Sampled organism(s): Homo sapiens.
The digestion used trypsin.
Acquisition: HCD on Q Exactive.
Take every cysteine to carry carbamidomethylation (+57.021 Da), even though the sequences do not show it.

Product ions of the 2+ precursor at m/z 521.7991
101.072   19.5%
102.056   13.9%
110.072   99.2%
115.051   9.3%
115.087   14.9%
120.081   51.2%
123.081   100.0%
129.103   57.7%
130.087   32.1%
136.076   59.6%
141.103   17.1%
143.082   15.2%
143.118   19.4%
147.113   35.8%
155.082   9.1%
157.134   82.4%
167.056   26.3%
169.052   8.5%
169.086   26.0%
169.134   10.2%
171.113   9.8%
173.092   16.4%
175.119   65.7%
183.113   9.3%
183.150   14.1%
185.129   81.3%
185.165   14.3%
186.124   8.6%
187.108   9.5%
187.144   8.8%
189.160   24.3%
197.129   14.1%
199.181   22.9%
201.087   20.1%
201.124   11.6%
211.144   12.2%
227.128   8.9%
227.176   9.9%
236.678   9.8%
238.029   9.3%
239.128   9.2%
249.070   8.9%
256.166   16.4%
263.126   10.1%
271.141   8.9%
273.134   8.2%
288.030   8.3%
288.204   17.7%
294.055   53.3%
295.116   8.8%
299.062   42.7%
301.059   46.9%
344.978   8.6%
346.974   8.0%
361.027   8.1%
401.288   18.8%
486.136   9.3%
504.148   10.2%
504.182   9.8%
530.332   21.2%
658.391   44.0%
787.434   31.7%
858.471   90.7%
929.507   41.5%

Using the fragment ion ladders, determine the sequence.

With a charge of 2+, the precursor at m/z 521.7991 amounts to 1041.584 Da as a neutral molecule.

y ladder, read from the C-terminal end, beginning with water plus a proton (19.018):
y1 175.119: +156.101 = R
y2 288.204: +113.085 = L/I
y3 401.288: +113.084 = L/I
y4 530.332: +129.044 = E
y5 658.391: +128.059 = Q
y6 787.434: +129.043 = E
y7 858.471: +71.037 = A
y8 929.507: +71.036 = A
From the last y ion to the intact peptide (MH+): 113.08 = L/I

In the b series, reading runs from the N-terminus and begins at a proton (1.007):
b2 185.129: +184.122 = a gap consistent with A + L/I
b3 256.166: +71.037 = A

The match is the peptide LAAEQELIR. Its calculated mass is 1041.582 Da. The steps do not tell L from I, so the letters chosen there are not shown by the ladders.

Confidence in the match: 99%
Assigned peaks:
858.471 y7
157.134 a2
185.129 b2
175.119 y1
658.391 y5
929.507 y8
787.434 y6
530.332 y4
101.072 Q immonium
401.288 y3
288.204 y2
256.166 b3
102.056 E immonium